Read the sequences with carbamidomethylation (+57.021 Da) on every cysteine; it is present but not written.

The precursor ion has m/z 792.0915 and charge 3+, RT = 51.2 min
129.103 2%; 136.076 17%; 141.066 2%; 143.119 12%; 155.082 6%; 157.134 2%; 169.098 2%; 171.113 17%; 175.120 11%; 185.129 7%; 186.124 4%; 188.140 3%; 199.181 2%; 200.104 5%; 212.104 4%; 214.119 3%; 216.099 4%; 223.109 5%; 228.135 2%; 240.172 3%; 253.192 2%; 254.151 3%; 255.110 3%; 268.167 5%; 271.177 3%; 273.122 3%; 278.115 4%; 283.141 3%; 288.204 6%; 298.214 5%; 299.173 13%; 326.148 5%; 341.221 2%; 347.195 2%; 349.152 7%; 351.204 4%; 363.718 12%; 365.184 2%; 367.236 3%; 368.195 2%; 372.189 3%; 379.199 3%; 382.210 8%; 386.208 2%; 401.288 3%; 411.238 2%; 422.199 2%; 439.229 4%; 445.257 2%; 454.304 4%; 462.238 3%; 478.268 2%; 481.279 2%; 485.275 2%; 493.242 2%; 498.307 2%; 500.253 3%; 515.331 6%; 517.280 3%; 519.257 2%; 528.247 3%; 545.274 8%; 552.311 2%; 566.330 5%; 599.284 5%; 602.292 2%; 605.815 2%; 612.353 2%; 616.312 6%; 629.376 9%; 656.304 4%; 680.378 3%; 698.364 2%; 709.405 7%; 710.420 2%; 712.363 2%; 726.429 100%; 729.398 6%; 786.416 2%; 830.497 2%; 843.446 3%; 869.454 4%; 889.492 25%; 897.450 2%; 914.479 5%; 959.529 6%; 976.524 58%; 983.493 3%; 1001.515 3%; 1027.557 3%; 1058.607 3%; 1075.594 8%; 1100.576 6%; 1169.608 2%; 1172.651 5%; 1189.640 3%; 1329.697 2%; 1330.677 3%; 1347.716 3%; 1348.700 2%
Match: VAQPGINYALGTNVSYPNNLLR
ID confidence: 99%
Runners-up: nothing close
Monoisotopic mass: 2373.2441 Da | Share of listed intensity explained: 77% | Backbone bonds with an ion: 17 of 21 | Source protein: Beta-1,4-glucuronyltransferase 1 (B4GAT1, O43505) | Residues whose order the peaks leave open: V1-A2, P4-I6, G11-T12
Fragment assignments:
m/z 175.120: y1
m/z 288.204: y2
m/z 401.288: y3
m/z 515.331: y4
m/z 629.376: y5
m/z 726.429: y6
m/z 363.718: y6^2
m/z 889.492: y7
m/z 976.524: y8
m/z 1075.594: y9
m/z 1189.640: y10
m/z 1347.716: y12
m/z 171.113: b2
m/z 299.173: b3
m/z 566.330: b6
m/z 680.378: b7
m/z 843.446: b8
m/z 914.479: b9
m/z 1027.557: b10
m/z 498.307: y4-NH3
m/z 612.353: y5-NH3
m/z 709.405: y6-NH3
m/z 1329.697: y12-H2O
m/z 1330.677: y12-NH3
m/z 379.199: b4-NH3
m/z 897.450: b9-NH3
m/z 143.119: a2
m/z 271.177: a3
m/z 786.416: p-NH3^3
m/z 155.082: int. PG
m/z 157.134: int. AL-CO
m/z 185.129: int. AL
m/z 186.124: int. NV-CO
m/z 200.104: int. AQ
m/z 212.104: int. PN
m/z 214.119: int. NV
m/z 216.099: int. TN
m/z 228.135: int. IN
m/z 255.110: int. GTN-H2O
m/z 268.167: int. PGI
m/z 273.122: int. GTN
m/z 278.115: int. NY
m/z 283.141: int. QPG
m/z 326.148: int. PNN
m/z 341.221: int. NLL
m/z 349.152: int. NYA
m/z 372.189: int. GTNV
m/z 382.210: int. PGIN
m/z 386.208: int. LGTN
m/z 439.229: int. PNNL
m/z 462.238: int. INYA
m/z 545.274: int. PGINY
m/z 616.312: int. PGINYA
m/z 136.076: immonium Y

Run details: Material from Homo sapiens was analysed. For digestion, trypsin was used. Fragmentation technique: HCD.